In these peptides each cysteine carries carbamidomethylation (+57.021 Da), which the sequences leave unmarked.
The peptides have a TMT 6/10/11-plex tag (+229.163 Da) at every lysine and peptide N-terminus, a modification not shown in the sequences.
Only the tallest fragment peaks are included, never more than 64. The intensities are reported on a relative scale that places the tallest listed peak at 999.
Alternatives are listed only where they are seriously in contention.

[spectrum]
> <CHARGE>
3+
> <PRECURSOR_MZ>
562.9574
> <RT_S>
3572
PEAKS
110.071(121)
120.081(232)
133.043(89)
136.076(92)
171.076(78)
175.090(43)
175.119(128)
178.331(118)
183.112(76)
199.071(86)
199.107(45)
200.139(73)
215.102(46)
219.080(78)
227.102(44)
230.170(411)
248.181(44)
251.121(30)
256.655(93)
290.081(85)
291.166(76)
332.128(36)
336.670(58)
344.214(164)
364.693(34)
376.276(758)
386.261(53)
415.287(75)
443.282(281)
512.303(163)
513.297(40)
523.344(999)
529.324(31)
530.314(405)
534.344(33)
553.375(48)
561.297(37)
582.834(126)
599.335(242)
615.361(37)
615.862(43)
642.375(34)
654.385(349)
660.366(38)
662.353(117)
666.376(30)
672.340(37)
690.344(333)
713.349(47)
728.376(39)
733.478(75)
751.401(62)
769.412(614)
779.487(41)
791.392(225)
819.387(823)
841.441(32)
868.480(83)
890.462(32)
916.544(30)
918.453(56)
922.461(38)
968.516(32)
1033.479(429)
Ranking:
- NVSCEVDMFK (99%)
Modifications: only the fixed ones
Molecular formula: C67[13C]8H121N15[15N]2O22S2
Calculated monoisotopic mass: 1685.8523 Da
Error: -1.1 ppm
Share of listed intensity explained: 73%
Bonds covered: 9 of 9
From protein: Polyribonucleotide nucleotidyltransferase 1, mitochondrial (PNPT1, Q8TCS8)
Taxon: Homo sapiens
Measured neutral mass: 1685.850 Da
Order not fixed by the main ion series: none
Fragment ions:
imm. F 120.081
imm. C(cam) 133.043
int. VD 215.102
cleaved tag 230.170
int. CE 290.081
b1 344.214
y1 376.276
a2 415.287
b2 443.282
b3-H2O 512.303
y2 523.344
b3 530.314
y3 654.385
a4 662.353
b4 690.344
y4-H2O 751.401
y4 769.412
a5 791.392
b5 819.387
y5 868.480
a6 890.462
b6 918.453
b7 1033.479

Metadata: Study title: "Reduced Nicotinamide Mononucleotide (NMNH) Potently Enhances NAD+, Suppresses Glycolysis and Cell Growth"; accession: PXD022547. The material is from Homo sapiens. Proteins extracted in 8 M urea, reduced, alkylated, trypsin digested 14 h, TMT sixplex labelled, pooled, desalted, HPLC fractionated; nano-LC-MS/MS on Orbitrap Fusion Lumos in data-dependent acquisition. Sample conditions: material: cultured cells. For digestion, trypsin was used. MS/MS on Orbitrap Fusion Lumos, fragmentation by HCD.